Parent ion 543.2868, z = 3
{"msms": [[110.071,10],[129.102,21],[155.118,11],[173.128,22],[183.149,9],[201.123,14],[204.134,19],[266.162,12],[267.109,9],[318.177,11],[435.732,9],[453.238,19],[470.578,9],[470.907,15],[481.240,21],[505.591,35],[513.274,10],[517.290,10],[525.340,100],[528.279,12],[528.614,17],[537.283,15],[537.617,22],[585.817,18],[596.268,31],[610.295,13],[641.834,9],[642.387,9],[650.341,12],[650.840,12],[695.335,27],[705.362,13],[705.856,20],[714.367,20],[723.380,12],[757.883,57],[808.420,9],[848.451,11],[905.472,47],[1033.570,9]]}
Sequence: no reliable match
Precursor neutral mass: 1626.839 Da

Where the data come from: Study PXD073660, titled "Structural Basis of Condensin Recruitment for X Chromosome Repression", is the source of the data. The biological material was derived from Caenorhabditis elegans. Sample conditions: treatment: BS3 cross-linking; dose: 0.5 mM BS3; extract: in-gel trypsin digest of cross-linked bands. Digestion: trypsin. Instrument = Orbitrap Ascend.